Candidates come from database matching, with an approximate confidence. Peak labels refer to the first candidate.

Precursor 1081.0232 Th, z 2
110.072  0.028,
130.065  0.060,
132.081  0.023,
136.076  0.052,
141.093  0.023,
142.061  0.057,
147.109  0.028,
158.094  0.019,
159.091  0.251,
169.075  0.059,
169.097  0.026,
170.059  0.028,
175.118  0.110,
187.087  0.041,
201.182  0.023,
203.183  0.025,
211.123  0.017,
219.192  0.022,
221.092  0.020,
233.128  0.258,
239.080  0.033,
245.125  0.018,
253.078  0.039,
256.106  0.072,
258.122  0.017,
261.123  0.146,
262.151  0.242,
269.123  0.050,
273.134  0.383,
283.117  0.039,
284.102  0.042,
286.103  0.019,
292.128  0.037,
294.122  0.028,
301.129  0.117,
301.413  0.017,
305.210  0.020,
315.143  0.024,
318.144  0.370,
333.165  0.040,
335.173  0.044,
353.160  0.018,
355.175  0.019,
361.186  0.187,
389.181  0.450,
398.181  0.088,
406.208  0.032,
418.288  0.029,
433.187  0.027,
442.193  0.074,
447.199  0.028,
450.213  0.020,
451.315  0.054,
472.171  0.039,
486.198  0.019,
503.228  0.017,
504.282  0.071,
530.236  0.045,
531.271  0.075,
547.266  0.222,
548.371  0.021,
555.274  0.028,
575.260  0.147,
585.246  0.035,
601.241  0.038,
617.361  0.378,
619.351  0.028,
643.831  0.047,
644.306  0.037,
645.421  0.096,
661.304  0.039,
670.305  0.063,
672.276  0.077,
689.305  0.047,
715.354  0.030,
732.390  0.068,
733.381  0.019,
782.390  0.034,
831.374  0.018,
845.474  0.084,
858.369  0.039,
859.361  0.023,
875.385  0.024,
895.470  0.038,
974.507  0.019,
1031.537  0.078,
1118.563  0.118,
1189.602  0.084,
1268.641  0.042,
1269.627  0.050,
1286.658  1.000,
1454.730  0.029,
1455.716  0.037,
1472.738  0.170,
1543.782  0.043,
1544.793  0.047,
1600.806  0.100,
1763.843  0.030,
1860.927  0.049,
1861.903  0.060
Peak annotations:
136.076,imm. Y
158.094,y1-NH3
159.091,imm. W
169.097,internal-PA
175.118,y1
221.092,internal-YG
233.128,internal-PY-CO
245.125,y2-NH3
258.122,internal-AW
261.123,internal-PY
262.151,y2
273.134,a2
283.117,b2-H2O
284.102,b2-NH3
292.128,internal-YGA
301.129,b2
315.143,internal-GAW
318.144,internal-PYG
355.175,internal-AWP
389.181,internal-PYGA
398.181,b3
442.193,internal-PASGE
447.199,internal-WPY
504.282,y4
555.274,internal-PASGEI
575.260,internal-PYGAW
601.241,b5-NH3
617.361,y5
643.831,y12(2+)
661.304,a6
672.276,b6-NH3
689.305,b6
715.354,y6-NH3
732.390,y6
845.474,y7
858.369,b7-NH3
875.385,b7
974.507,y8
1031.537,y9
1118.563,y10
1189.602,y11
1268.641,y12-H2O
1269.627,y12-NH3
1286.658,y12
1454.730,y13-H2O
1455.716,y13-NH3
1472.738,y13
1543.782,y14
1544.793,y14 isotope
1600.806,y15
1763.843,y16
1860.927,y17
Candidate: NWPYGAWPASGEIDILESR
Probability: 0.95
Monoisotopic mass: 2160.0276 Da | Precursor mass error: +2.0 ppm | Explained intensity: 74% | Cleavages seen: 16 of 18 | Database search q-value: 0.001 | Neutral mass: 2160.032 Da | Order not fixed by the main ion series: N1-W2, L16-E17

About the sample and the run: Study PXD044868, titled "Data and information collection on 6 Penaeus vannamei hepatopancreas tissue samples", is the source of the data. The sample was obtained from Penaeus vannamei. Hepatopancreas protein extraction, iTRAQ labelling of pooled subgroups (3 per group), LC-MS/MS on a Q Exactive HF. Conditions of this sample: material: hepatopancreas; treatment: white spot syndrome virus infection; time: 12 h post infection. Digest: trypsin. Run on Q Exactive HF.